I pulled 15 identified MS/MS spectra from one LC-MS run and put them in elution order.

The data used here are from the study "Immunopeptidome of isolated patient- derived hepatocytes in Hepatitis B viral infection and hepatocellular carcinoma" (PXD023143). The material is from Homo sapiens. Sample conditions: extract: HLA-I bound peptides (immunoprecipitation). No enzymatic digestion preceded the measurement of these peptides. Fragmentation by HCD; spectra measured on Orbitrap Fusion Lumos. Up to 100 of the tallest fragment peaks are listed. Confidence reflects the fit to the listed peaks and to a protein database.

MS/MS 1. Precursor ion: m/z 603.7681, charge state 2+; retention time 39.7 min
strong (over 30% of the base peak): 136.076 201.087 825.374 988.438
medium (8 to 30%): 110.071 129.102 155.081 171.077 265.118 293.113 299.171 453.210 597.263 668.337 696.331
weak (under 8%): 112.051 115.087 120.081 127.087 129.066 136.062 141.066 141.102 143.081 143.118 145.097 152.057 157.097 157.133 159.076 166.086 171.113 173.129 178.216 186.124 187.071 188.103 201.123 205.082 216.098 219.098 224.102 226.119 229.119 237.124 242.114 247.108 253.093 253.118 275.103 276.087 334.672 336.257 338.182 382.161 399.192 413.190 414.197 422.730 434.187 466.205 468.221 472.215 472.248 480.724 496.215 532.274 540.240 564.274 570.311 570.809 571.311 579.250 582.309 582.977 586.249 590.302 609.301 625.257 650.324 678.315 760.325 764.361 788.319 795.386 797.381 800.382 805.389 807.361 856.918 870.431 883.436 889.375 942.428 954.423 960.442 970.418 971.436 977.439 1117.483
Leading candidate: SLHDSGVEYEA
Confidence in the match: 99%
Ions assigned:
219.098 y2
382.161 y3
201.123 b2
338.182 b3
453.210 b4
540.240 b5
597.263 b6
696.331 b7
825.374 b8
413.190 b8++
988.438 b9
1117.483 b10
201.087 y2-H2O
579.250 b6-H2O
678.315 b7-H2O
807.361 b8-H2O
970.418 b9-H2O
173.129 a2
668.337 a7
797.381 a8
960.442 a9
129.102 internal-GV-CO
157.097 internal-GV
229.119 internal-VE
253.093 internal-HD
265.118 internal-EY-CO
275.103 internal-EY-H2O
293.113 internal-EY
110.071 imm. H
136.076 imm. Y

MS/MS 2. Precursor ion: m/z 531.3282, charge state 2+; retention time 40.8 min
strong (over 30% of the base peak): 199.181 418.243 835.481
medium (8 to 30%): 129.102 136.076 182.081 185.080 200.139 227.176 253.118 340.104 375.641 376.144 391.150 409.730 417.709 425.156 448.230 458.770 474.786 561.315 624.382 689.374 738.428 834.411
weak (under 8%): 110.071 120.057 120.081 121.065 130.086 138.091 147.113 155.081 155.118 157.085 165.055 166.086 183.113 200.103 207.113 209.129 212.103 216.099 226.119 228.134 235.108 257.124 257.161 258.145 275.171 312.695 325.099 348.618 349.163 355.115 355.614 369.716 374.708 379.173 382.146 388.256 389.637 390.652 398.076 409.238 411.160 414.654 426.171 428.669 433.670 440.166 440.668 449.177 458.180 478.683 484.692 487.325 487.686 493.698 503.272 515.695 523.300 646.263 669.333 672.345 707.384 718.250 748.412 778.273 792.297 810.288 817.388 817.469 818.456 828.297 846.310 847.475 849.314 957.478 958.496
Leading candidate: LLPNHVLQK
Confidence in the match: 99%
Ions assigned:
147.113 y1
275.171 y2
388.256 y3
487.325 y4
624.382 y5
312.695 y5++
738.428 y6
369.716 y6++
835.481 y7
418.243 y7++
474.786 y8++
227.176 b2
129.102 y1-H2O
130.086 y1-NH3
257.161 y2-H2O
258.145 y2-NH3
818.456 y7-NH3
409.730 y7-NH3++
199.181 a2
212.103 internal-PN
349.163 internal-PNH
448.230 internal-PNHV
561.315 internal-PNHVL
689.374 internal-PNHVLQ
110.071 imm. H

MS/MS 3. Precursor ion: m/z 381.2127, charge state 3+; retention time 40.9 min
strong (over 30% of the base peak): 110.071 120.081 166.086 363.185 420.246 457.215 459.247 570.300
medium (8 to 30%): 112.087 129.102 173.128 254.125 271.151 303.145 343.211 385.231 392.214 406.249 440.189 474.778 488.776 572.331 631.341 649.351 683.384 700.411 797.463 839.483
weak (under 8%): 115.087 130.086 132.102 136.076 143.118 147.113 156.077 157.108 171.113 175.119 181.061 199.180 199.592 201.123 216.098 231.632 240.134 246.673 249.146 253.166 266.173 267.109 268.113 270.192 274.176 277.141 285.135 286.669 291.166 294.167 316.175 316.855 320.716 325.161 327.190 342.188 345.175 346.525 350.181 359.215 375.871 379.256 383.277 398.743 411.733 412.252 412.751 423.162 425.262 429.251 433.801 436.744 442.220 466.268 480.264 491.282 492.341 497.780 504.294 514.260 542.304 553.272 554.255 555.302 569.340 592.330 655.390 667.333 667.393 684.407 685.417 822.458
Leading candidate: NRADLIRHF
Confidence in the match: 99%
Ions assigned:
166.086 y1
303.145 y2
459.247 y3
572.331 y4
286.669 y4++
685.417 y5
343.211 y5++
291.166 y7+++
271.151 b2
342.188 b3
457.215 b4
570.300 b5
683.384 b6
839.483 b7
420.246 b7++
488.776 b8++
285.135 y2-H2O
442.220 y3-NH3
555.302 y4-NH3
392.214 y6-NH3++
254.125 b2-NH3
325.161 b3-NH3
440.189 b4-NH3
553.272 b5-NH3
277.141 b5-NH3++
822.458 b7-NH3
411.733 b7-NH3++
480.264 b8-NH3++
542.304 a5
655.390 a6
266.173 internal-RH-CO
270.192 internal-IR
294.167 internal-RH
383.277 internal-LIR
110.071 imm. H
112.087 imm. R-NH3
120.081 imm. F

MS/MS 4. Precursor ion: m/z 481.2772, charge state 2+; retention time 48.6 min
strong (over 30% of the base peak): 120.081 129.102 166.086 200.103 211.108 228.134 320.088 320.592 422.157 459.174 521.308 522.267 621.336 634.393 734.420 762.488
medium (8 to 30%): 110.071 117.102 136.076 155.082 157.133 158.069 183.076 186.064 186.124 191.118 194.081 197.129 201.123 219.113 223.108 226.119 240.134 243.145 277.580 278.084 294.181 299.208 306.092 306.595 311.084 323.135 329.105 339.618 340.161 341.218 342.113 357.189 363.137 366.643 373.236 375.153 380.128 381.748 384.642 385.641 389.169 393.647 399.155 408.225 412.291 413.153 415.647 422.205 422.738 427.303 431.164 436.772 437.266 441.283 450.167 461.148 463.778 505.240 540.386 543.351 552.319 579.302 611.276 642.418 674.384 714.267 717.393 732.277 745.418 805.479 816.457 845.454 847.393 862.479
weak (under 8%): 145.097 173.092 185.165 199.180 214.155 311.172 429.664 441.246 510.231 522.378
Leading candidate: VQIVNNKF
Confidence in the match: 99%
Ions assigned:
166.086 y1
294.181 y2
408.225 y3
522.267 y4
621.336 y5
311.172 y5++
734.420 y6
862.479 y7
228.134 b2
341.218 b3
505.240 y4-NH3
717.393 y6-NH3
845.454 y7-NH3
211.108 b2-NH3
357.189 internal-NNK
441.246 internal-IVNN
120.081 imm. F

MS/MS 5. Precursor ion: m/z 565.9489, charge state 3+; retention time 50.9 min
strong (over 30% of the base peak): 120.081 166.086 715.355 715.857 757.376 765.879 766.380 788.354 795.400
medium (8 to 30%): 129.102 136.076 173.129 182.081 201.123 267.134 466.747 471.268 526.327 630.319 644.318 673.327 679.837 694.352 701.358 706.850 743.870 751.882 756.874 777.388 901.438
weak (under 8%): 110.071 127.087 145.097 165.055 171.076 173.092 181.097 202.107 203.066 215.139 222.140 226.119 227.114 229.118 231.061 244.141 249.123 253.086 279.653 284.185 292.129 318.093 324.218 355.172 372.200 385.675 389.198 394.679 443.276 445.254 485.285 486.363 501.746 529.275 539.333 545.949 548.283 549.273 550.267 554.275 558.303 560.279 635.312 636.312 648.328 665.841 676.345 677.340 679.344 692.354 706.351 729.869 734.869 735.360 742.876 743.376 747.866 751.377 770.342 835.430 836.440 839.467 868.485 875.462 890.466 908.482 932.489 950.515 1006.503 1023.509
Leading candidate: SRQVSDDLTERAATF
Confidence in the match: 99%
Ions assigned:
166.086 y1
267.134 y2
694.352 y6
795.400 y7
908.482 y8
1023.509 y9
244.141 b2
372.200 b3
471.268 b4
558.303 b5
279.653 b5++
673.327 b6
788.354 b7
394.679 b7++
901.438 b8
501.746 b9++
644.318 b11++
679.837 b12++
715.355 b13++
765.879 b14++
249.123 y2-H2O
548.283 y5-NH3
676.345 y6-H2O
777.388 y7-H2O
389.198 y7-H2O++
890.466 y8-H2O
227.114 b2-NH3
355.172 b3-NH3
770.342 b7-H2O
385.675 b7-H2O++
635.312 b11-H2O++
706.351 b13-H2O++
756.874 b14-H2O++
145.097 internal-AT-CO
173.092 internal-AT
201.123 internal-DL-CO
203.066 internal-SD
215.139 internal-LT
229.118 internal-DL
231.061 internal-DD
318.093 internal-SDD
120.081 imm. F
706.850 b13-H2O++ iso1
715.857 b13++ iso1
757.376 b14-H2O++ iso1
766.380 b14++ iso1

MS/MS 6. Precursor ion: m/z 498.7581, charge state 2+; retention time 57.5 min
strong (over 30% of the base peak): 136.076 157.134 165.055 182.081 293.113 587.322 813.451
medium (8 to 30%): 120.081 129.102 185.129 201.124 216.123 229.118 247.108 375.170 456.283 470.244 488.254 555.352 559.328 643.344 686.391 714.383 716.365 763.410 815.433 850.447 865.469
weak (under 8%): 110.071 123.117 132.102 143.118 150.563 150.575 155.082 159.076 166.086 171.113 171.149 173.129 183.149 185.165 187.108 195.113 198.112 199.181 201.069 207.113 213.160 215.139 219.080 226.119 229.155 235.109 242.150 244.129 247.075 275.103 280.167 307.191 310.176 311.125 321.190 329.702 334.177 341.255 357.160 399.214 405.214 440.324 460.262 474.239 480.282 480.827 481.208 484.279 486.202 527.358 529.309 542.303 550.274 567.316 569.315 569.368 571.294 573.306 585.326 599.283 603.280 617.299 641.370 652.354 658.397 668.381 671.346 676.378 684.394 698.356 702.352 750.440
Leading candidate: MDKLVVEY
Confidence in the match: 99%
Ions assigned:
182.081 y1
311.125 y2
750.440 y6
865.469 y7
247.075 b2
375.170 b3
488.254 b4
587.322 b5
686.391 b6
815.433 b7
293.113 y2-H2O
357.160 b3-H2O
470.244 b4-H2O
569.315 b5-H2O
668.381 b6-H2O
399.214 b7-H2O++
219.080 a2
460.262 a4
559.328 a5
658.397 a6
341.255 internal-KLV
440.324 internal-KLVV
456.283 internal-DKLV
136.076 imm. Y

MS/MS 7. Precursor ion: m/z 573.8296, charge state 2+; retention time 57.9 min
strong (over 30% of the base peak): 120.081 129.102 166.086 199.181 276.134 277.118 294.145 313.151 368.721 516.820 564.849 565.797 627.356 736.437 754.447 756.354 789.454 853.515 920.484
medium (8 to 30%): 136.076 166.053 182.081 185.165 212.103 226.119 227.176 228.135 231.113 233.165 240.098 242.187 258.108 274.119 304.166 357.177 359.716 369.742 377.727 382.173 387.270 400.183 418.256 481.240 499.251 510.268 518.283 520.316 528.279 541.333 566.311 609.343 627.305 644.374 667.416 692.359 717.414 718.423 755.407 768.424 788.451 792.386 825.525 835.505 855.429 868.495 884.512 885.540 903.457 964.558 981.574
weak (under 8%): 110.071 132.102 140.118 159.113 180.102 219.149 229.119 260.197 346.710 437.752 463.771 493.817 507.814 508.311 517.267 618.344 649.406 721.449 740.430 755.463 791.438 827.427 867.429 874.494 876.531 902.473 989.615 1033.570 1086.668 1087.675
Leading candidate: LLKPNTSVQF
Confidence in the match: 99%
Ions assigned:
166.086 y1
294.145 y2
792.386 y7
920.484 y8
1033.570 y9
227.176 b2
667.416 b6
754.447 b7
377.727 b7++
853.515 b8
981.574 b9
276.134 y2-H2O
277.118 y2-NH3
902.473 y8-H2O
903.457 y8-NH3
649.406 b6-H2O
736.437 b7-H2O
368.721 b7-H2O++
835.505 b8-H2O
418.256 b8-H2O++
199.181 a2
825.525 a8
313.151 internal-PNT
400.183 internal-PNTS
499.251 internal-PNTSV
120.081 imm. F

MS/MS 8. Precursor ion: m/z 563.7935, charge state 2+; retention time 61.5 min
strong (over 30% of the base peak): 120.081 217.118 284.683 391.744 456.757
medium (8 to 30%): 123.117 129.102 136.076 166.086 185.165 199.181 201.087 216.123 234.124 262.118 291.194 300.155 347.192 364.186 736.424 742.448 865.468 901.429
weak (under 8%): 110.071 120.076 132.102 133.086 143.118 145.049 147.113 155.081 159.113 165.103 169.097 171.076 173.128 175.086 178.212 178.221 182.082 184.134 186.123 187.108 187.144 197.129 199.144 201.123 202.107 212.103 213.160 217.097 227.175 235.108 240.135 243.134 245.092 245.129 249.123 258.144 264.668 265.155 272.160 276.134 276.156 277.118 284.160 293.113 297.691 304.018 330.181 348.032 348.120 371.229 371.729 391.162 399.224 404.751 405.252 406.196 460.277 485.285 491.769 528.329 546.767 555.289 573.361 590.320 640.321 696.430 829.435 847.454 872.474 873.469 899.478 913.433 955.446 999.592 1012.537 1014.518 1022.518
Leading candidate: NFEYIIAEK
Confidence in the match: 99%
Ions assigned:
147.113 y1
276.156 y2
347.192 y3
460.277 y4
573.361 y5
736.424 y6
865.468 y7
1012.537 y8
262.118 b2
391.162 b3
129.102 y1-H2O
258.144 y2-H2O
847.454 y7-H2O
245.092 b2-NH3
234.124 a2
406.196 internal-EYI
120.081 imm. F
136.076 imm. Y

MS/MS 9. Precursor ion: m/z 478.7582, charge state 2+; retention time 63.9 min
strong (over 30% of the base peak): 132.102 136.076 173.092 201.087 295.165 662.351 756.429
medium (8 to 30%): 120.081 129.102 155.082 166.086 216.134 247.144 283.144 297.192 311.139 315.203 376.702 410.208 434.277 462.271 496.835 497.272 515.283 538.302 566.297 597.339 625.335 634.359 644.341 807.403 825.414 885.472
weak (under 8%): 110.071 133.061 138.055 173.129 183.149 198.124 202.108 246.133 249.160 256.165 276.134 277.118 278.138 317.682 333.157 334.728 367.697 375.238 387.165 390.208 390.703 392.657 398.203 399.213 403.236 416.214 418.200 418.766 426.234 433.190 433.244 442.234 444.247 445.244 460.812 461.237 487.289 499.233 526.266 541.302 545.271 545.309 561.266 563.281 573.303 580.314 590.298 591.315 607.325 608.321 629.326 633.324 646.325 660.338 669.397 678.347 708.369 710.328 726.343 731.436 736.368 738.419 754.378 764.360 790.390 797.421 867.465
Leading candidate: AESKVFYL
Confidence in the match: 99%
Ions assigned:
132.102 y1
295.165 y2
442.234 y3
541.302 y4
669.397 y5
756.429 y6
885.472 y7
201.087 b2
416.214 b4
515.283 b5
662.351 b6
825.414 b7
738.419 y6-H2O
867.465 y7-H2O
398.203 b4-H2O
497.272 b5-H2O
644.341 b6-H2O
807.403 b7-H2O
173.092 a2
487.289 a5
634.359 a6
797.421 a7
198.124 internal-SK-H2O
216.134 internal-SK
247.144 internal-VF
283.144 internal-FY-CO
297.192 internal-SKV-H2O
311.139 internal-FY
315.203 internal-SKV
375.238 internal-KVF
410.208 internal-VFY
444.247 internal-ESKV
462.271 internal-SKVF
538.302 internal-KVFY
120.081 imm. F
136.076 imm. Y

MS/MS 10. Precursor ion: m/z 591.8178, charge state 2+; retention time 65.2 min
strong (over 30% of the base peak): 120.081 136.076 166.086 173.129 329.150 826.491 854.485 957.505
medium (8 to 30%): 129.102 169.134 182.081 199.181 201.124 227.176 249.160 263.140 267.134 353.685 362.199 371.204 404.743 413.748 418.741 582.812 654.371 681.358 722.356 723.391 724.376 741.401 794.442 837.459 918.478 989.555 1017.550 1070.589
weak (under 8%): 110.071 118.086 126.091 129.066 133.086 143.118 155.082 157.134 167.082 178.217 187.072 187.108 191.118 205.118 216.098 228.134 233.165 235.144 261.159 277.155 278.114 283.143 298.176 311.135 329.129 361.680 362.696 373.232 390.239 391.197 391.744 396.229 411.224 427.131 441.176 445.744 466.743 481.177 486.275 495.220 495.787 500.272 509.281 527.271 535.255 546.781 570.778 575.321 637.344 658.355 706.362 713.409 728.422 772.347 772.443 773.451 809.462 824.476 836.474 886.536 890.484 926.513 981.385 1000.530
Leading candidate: QQRLQSLYF
Confidence in the match: 99%
Ions assigned:
166.086 y1
329.150 y2
926.513 y7
654.371 b5
741.401 b6
371.204 b6++
854.485 b7
1017.550 b8
509.281 b8++
637.344 b5-NH3
723.391 b6-H2O
724.376 b6-NH3
362.199 b6-H2O++
362.696 b6-NH3++
836.474 b7-H2O
837.459 b7-NH3
418.741 b7-H2O++
1000.530 b8-NH3
500.272 b8-H2O++
713.409 a6
826.491 a7
989.555 a8
582.812 precursor-H2O++
173.129 internal-SL-CO
201.124 internal-SL
216.098 internal-QS
249.160 internal-LY-CO
277.155 internal-LY
120.081 imm. F
136.076 imm. Y

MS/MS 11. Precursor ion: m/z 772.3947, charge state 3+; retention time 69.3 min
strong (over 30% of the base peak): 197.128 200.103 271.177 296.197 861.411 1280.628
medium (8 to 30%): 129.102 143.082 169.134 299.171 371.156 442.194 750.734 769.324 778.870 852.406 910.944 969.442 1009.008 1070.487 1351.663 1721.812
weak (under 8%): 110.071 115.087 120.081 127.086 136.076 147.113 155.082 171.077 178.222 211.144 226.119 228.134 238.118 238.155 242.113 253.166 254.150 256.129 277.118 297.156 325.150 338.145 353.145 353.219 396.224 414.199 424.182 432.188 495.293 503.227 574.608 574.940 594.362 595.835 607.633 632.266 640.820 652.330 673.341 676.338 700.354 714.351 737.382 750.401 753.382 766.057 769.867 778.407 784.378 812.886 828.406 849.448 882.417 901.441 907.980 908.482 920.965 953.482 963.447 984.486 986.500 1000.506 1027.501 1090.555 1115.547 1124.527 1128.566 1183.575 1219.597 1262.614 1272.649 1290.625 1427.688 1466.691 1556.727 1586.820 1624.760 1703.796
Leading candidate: AAGVPVVPGTDAPITSLHEAHEF
Confidence in the match: 99%
Ions assigned:
432.188 y3
503.227 y4
632.266 y5
769.324 y6
882.417 y7
969.442 y8
1070.487 y9
1183.575 y10
1280.628 y11
640.820 y11++
1351.663 y12
676.338 y12++
1466.691 y13
784.378 y14++
1624.760 y15
812.886 y15++
1721.812 y16
861.411 y16++
910.944 y17++
1009.008 y19++
143.082 b2
200.103 b3
299.171 b4
396.224 b5
495.293 b6
594.362 b7
277.118 y2-H2O
1262.614 y11-H2O
1703.796 y16-H2O
852.406 y16-H2O++
115.087 a2
271.177 a4
127.086 internal-PG-CO
155.082 internal-PG
169.134 internal-VP-CO
197.128 internal-VP
211.144 internal-PI
228.134 internal-AGV
238.118 internal-PGT-H2O
254.150 internal-GVP
256.129 internal-PGT
296.197 internal-VPV
338.145 internal-HEA
353.219 internal-GVPV
371.156 internal-PGTD
442.194 internal-PGTDA
110.071 imm. H
120.081 imm. F

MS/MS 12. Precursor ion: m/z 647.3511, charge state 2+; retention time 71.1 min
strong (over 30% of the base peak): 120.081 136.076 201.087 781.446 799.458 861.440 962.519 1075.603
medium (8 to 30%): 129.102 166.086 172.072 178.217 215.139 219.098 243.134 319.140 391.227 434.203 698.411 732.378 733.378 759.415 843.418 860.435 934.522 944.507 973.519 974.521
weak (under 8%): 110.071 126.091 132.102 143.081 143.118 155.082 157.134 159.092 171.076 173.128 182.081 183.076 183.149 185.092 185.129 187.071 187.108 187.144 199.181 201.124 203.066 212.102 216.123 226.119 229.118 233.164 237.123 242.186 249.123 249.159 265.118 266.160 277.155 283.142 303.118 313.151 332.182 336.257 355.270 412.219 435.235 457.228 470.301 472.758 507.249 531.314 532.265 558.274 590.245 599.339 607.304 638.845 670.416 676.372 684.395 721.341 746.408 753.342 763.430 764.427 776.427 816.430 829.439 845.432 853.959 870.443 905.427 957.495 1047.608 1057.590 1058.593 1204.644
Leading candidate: KLLDEVTYLEA
Confidence in the match: 99%
Ions assigned:
219.098 y2
332.182 y3
242.186 b2
355.270 b3
470.301 b4
599.339 b5
698.411 b6
799.458 b7
962.519 b8
1075.603 b9
1204.644 b10
201.087 y2-H2O
781.446 b7-H2O
391.227 b7-H2O++
944.507 b8-H2O
472.758 b8-H2O++
1057.590 b9-H2O
670.416 a6
934.522 a8
1047.608 a9
173.128 internal-VT-CO
201.124 internal-VT
215.139 internal-LE-CO
229.118 internal-LD
237.123 internal-TY-CO
243.134 internal-LE
249.159 internal-YL-CO
265.118 internal-TY
277.155 internal-YL
457.228 internal-LDEV
136.076 imm. Y
1058.593 b9-H2O iso1

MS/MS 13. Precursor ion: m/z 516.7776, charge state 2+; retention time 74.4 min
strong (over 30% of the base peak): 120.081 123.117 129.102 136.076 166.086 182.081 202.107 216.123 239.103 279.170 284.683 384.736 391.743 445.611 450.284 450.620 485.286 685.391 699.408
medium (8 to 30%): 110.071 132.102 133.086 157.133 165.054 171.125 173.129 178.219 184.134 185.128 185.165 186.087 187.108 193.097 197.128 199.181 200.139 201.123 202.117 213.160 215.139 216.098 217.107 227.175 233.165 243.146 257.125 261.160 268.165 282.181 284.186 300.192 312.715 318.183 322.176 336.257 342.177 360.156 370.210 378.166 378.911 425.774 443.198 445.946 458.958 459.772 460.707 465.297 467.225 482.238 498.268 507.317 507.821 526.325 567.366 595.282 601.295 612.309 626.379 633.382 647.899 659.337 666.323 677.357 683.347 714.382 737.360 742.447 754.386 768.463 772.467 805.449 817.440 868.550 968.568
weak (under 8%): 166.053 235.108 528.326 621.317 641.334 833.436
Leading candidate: AQQGLNAALF
Confidence in the match: 99%
Ions assigned:
166.086 y1
279.170 y2
498.268 b5
612.309 b6
683.347 b7
754.386 b8
261.160 y2-H2O
595.282 b6-NH3
666.323 b7-NH3
737.360 b8-NH3
120.081 imm. F

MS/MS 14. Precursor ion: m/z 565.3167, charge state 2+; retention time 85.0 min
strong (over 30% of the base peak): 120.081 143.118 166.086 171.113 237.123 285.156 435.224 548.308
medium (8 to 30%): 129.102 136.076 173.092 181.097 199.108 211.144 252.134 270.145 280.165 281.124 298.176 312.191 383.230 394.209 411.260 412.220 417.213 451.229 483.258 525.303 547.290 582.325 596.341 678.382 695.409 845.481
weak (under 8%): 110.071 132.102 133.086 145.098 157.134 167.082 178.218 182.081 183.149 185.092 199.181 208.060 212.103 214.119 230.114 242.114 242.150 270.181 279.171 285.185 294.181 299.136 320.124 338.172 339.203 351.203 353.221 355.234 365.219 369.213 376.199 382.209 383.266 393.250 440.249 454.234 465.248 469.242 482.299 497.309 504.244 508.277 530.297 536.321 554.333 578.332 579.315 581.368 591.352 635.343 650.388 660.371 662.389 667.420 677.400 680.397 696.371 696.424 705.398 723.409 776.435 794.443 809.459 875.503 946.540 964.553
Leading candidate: AVNPSILPTAF
Confidence in the match: 99%
Ions assigned:
166.086 y1
237.123 y2
338.172 y3
435.224 y4
548.308 y5
845.481 y8
171.113 b2
285.156 b3
382.209 b4
469.242 b5
582.325 b6
695.409 b7
964.553 b10
417.213 y4-H2O
530.297 y5-H2O
451.229 b5-H2O
677.400 b7-H2O
678.382 b7-NH3
875.503 b9-H2O
946.540 b10-H2O
143.118 a2
554.333 a6
145.098 internal-TA-CO
167.082 internal-PS-H2O
173.092 internal-TA
181.097 internal-PT-H2O
183.149 internal-LP-CO
185.092 internal-PS
199.108 internal-PT
211.144 internal-LP
212.103 internal-NP
214.119 internal-VN
252.134 internal-PTA-H2O
270.145 internal-PTA
280.165 internal-PSI-H2O
281.124 internal-NPS-H2O
294.181 internal-LPT-H2O
298.176 internal-PSI
299.136 internal-NPS
312.191 internal-LPT
383.230 internal-LPTA
411.260 internal-PSIL
412.220 internal-NPSI
120.081 imm. F

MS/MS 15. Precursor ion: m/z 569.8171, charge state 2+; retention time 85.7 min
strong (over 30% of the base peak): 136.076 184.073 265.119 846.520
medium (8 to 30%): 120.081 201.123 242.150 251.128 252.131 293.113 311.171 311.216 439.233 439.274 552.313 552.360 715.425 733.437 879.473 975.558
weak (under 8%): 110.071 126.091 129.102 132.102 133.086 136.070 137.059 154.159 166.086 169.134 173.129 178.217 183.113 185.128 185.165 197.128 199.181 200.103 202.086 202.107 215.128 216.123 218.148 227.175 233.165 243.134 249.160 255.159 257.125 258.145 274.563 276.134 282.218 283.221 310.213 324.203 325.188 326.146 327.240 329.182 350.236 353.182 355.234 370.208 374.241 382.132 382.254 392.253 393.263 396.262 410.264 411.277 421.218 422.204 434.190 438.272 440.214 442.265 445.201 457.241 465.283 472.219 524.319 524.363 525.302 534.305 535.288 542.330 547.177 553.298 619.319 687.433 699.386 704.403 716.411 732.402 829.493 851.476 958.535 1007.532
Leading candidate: YELGRLFQL
Confidence in the match: 99%
Ions assigned:
132.102 y1
733.437 y6
846.520 y7
975.558 y8
293.113 b2
619.319 b5
732.402 b6
879.473 b7
1007.532 b8
242.150 y2-H2O
243.134 y2-NH3
716.411 y6-NH3
829.493 y7-NH3
958.535 y8-NH3
265.119 a2
851.476 a7
120.081 imm. F
136.076 imm. Y